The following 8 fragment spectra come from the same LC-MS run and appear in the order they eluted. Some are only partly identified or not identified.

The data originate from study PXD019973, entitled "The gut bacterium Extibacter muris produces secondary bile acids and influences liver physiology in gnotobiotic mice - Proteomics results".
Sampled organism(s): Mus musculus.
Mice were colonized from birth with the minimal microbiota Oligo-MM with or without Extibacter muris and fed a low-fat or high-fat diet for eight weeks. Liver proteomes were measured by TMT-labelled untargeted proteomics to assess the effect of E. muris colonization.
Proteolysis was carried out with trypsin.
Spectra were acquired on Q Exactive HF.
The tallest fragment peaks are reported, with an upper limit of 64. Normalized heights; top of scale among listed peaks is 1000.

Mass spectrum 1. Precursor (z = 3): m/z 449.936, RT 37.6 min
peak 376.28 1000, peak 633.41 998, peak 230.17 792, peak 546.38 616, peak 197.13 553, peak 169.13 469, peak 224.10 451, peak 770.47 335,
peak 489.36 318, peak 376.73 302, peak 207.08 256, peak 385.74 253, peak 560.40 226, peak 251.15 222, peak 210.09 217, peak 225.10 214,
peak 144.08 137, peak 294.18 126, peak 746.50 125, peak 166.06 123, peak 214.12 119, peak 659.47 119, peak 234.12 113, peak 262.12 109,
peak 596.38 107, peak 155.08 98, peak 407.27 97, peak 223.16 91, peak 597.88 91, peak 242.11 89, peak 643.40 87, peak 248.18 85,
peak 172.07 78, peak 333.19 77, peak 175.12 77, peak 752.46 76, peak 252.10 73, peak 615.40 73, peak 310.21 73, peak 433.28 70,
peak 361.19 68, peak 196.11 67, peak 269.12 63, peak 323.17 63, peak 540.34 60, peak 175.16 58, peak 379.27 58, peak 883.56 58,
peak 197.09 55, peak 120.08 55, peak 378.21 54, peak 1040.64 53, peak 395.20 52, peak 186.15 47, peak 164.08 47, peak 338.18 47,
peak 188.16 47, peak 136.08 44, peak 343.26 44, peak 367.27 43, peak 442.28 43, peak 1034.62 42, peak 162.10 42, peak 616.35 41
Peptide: NGPPVIHSGIK(tmt) (prob. 99%)
Elemental formula: C58[13C]4H103N16[15N]O16
Intensity explained: 68%
Taxon: Mus musculus
Peaks accounted for:
- a2, 144.08
- int(GP), 155.08
- int(PV-CO), 169.13
- b2, 172.07
- int(PV), 197.13
- int(IH-CO), 223.16
- int(HS), 225.10
- cleaved tag, 230.17
- int(IH), 251.15
- b3-NH3, 252.10
- b3, 269.12
- int(PPV), 294.18
- int(PVI), 310.21
- int(IHS), 338.18
- y1, 376.28
- y5-H2O^2, 376.73
- y5^2, 385.74
- int(IHSG), 395.20
- int(PPVI), 407.27
- y6-H2O^2, 433.28
- y6^2, 442.28
- y2, 489.36
- y8^2, 540.34
- y3, 546.38
- y4-H2O, 615.40
- y4, 633.41
- y5-H2O, 752.46
- y5, 770.47
- y6, 883.56

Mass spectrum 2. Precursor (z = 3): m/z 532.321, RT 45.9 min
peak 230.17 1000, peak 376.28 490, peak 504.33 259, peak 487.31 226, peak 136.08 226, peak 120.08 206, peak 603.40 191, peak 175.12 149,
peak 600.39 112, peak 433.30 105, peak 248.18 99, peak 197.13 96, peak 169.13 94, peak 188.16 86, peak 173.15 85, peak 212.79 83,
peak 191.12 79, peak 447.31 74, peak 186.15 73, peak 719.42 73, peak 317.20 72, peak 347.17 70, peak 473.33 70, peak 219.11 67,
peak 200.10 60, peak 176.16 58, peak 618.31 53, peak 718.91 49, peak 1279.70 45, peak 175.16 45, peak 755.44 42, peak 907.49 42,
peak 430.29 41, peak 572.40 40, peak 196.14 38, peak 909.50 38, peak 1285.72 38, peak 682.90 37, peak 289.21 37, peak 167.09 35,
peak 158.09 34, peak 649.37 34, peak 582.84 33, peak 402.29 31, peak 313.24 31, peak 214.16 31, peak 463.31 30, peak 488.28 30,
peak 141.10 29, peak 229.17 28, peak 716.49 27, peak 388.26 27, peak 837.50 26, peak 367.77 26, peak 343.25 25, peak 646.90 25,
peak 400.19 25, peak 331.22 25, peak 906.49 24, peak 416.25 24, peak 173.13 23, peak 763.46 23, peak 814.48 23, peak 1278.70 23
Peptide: (tmt)-SLGLYGK(tmt)NQR picked at isotope +1 (prob. 99%)
Elemental formula: C65[13C]8H122N18[15N]2O19
Intensity explained: 39%
Peaks accounted for:
- immonium Y, 136.08
- y1-NH3, 158.09
- y1, 175.12
- cleaved tag, 230.17
- a1, 289.21
- b1, 317.20
- y3-NH3, 400.19
- a2, 402.29
- y5^2, 416.25
- b2, 430.29
- b3, 487.31
- a4, 572.40
- y8^2, 582.84
- b4, 600.39
- b5, 763.46
- y5-NH3, 814.48

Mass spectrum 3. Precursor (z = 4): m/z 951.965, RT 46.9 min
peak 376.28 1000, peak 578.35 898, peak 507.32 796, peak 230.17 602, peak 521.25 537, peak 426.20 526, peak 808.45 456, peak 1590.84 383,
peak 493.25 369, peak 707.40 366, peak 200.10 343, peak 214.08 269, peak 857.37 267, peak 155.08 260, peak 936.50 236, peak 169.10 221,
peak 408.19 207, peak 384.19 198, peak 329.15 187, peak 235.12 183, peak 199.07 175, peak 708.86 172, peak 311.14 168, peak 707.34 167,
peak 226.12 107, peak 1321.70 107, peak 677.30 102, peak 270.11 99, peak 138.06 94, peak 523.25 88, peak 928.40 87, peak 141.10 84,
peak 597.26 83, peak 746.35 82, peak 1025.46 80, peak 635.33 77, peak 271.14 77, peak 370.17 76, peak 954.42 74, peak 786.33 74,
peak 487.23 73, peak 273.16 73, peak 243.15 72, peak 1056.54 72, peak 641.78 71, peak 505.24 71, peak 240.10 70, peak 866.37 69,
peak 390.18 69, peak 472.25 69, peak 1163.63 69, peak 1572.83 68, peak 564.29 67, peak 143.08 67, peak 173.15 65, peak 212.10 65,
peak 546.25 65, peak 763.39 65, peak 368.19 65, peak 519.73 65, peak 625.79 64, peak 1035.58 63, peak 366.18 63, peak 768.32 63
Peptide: SSGPPPPSGSSGSEAAAGAAAPASQHPATGTGAVQTEAMK(tmt) (prob. 90%)
Elemental formula: C155[13C]4H255N46[15N]O59S
Intensity explained: 73%
Peaks accounted for:
- int(AP-CO), 141.10
- int(AA), 143.08
- int(GP), 155.08
- int(AP), 169.10
- int(AAG), 200.10
- b3-H2O, 214.08
- cleaved tag, 230.17
- int(HP), 235.12
- int(AAAG), 271.14
- b4-H2O, 311.14
- b4, 329.15
- y1, 376.28
- int(PASQ), 384.19
- b5-H2O, 408.19
- b5, 426.20
- b6-H2O, 505.24
- y2, 507.32
- int(PASQH), 521.25
- b6, 523.25
- y3, 578.35
- b8, 707.34
- y4, 707.40
- b9-H2O, 746.35
- y5, 808.45
- y6, 936.50
- y7, 1035.58
- y9, 1163.63
- y11, 1321.70
- y14-H2O, 1572.83
- y14, 1590.84

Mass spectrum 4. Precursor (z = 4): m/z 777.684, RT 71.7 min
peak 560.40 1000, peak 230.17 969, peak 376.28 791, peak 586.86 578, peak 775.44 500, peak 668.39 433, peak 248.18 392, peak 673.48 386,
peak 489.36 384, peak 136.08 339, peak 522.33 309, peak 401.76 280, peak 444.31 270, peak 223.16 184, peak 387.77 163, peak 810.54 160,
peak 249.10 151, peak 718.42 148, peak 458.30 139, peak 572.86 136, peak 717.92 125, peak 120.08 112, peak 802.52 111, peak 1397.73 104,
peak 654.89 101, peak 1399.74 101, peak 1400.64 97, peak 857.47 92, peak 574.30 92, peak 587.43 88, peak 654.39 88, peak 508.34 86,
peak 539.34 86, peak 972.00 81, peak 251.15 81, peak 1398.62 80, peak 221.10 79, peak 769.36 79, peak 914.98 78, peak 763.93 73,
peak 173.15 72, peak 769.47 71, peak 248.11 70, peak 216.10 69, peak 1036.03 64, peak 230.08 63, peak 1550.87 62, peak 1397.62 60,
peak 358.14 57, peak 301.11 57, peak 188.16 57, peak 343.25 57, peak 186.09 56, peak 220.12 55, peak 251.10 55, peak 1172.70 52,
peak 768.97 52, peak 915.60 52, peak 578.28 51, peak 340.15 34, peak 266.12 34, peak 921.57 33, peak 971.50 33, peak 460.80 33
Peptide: (tmt)-K(tmt)SQIQEYVDYN(deam)GGAGVQHIALK(tmt) picked at isotope +1 (prob. 90%)
Elemental formula: C131[13C]12H227N32[15N]3O41
Intensity explained: 70%
Taxon: Mus musculus
Peaks accounted for:
- immonium Y, 136.08
- int(GGA), 186.09
- int(SQ), 216.10
- int(HI-CO), 223.16
- int(N(deam)GG), 230.08
- cleaved tag, 230.17
- int(HI), 251.15
- int(QH), 266.12
- int(N(deam)GGA), 301.11
- y1, 376.28
- b3^2, 401.76
- b4^2, 458.30
- y2, 489.36
- b5^2, 522.33
- y8-NH3^2, 539.34
- y3, 560.40
- b6^2, 586.86
- b1, 587.43
- b7^2, 668.39
- y4, 673.48
- b8^2, 717.92
- b8^2 M+1, 718.42
- b9^2, 775.44
- b3, 802.52
- y5, 810.54
- b4, 915.60
- y6-NH3, 921.57
- b13^2, 971.50
- b13^2 M+1, 972.00
- b6, 1172.70

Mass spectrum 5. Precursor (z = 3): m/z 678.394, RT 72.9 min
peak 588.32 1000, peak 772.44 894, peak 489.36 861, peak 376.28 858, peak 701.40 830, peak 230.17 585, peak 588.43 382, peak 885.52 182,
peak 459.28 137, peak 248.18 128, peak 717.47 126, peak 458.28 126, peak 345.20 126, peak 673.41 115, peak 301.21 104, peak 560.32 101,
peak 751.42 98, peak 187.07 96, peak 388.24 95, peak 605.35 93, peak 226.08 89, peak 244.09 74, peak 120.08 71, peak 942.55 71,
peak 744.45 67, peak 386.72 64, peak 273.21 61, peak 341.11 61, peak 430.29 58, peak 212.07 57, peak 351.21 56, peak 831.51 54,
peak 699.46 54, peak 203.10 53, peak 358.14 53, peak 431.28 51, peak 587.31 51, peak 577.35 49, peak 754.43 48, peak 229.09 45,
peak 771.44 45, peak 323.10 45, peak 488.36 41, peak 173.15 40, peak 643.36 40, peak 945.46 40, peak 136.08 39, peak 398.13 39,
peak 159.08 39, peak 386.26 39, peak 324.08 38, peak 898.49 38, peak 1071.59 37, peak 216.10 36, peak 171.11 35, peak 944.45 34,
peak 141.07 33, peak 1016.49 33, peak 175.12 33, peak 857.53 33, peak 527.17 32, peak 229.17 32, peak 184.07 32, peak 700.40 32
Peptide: no reliable match

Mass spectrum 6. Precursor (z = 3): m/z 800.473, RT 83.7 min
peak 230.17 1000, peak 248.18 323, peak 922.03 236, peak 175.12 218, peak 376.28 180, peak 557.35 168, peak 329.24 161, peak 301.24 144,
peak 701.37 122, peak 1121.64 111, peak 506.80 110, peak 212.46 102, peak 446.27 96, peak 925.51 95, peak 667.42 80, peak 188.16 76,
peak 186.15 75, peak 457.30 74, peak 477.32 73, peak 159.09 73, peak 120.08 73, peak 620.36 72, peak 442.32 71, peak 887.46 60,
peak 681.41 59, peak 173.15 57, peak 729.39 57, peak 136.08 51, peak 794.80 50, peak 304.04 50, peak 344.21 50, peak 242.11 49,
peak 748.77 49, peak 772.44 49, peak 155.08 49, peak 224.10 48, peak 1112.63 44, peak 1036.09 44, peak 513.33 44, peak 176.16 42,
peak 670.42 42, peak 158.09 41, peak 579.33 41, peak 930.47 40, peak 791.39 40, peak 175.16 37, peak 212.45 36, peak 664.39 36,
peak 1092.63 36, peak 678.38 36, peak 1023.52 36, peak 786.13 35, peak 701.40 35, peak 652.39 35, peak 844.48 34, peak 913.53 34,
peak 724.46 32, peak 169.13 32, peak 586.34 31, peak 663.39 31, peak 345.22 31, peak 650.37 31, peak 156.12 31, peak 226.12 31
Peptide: no reliable match

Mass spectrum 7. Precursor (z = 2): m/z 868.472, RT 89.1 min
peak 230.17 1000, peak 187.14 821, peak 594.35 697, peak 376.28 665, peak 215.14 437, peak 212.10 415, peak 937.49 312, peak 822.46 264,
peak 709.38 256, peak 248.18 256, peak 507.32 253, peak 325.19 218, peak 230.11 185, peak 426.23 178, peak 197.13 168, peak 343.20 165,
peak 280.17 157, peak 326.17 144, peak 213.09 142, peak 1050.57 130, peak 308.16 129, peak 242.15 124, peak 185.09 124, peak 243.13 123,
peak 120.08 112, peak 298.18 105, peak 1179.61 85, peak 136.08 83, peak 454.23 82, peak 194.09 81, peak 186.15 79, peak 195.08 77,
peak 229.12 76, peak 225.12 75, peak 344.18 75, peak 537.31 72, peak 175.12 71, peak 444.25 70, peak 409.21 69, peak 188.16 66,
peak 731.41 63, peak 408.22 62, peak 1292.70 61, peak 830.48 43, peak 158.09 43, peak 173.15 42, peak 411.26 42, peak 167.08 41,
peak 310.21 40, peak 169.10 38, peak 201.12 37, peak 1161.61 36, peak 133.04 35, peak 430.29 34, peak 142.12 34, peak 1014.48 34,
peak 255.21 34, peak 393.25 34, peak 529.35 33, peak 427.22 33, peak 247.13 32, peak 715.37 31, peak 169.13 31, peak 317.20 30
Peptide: TLQTLEIDLDSMK(tmt) (prob. 99%)
Elemental formula: C72[13C]4H131N16[15N]O26S
Intensity explained: 74%
Taxon: Mus musculus
Peaks accounted for:
- a2, 187.14
- b2-H2O, 197.13
- int(ID-CO), 201.12
- int(QT-H2O), 212.10
- b2, 215.14
- int(LE-H2O), 225.12
- int(ID), 229.12
- int(QT), 230.11
- cleaved tag, 230.17
- int(LQ), 242.15
- int(LE), 243.13
- b3-H2O, 325.19
- b3-NH3, 326.17
- b3, 343.20
- int(TLE), 344.18
- y1, 376.28
- b4-H2O, 426.23
- b4-NH3, 427.22
- b4, 444.25
- y2, 507.32
- y3, 594.35
- y4, 709.38
- y5, 822.46
- y6, 937.49
- y7, 1050.57
- y8-H2O, 1161.61
- y8, 1179.61
- y9, 1292.70

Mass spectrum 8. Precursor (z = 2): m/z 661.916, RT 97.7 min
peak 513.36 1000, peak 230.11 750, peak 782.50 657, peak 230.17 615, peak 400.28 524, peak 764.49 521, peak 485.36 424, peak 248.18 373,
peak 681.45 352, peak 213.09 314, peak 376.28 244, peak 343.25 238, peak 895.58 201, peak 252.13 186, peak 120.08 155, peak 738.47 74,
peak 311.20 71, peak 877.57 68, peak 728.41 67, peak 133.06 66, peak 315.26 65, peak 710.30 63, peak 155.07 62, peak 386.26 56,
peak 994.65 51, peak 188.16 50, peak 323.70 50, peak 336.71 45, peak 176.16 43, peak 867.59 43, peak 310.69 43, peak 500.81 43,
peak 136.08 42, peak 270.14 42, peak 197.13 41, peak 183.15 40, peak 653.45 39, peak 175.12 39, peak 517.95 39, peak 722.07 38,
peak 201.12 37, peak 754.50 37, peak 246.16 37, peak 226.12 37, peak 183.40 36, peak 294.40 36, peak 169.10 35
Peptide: (tmt)-LGIPATIVVPN (prob. 99%)
Elemental formula: C59[13C]4H108N13[15N]O16
Intensity explained: 78%
Taxon: Mus musculus
Termini: one end was not made by the enzyme
Peaks accounted for:
- y1, 133.06
- int(PA), 169.10
- int(VP), 197.13
- y2-NH3, 213.09
- y2, 230.11
- cleaved tag, 230.17
- int(PAT-H2O), 252.13
- int(PAT), 270.14
- a1, 315.26
- b1, 343.25
- b2, 400.28
- a3, 485.36
- b3, 513.36
- a5, 653.45
- b5, 681.45
- a6, 754.50
- b6-H2O, 764.49
- b6, 782.50
- a7, 867.59
- b7-H2O, 877.57
- b7, 895.58
- b8, 994.65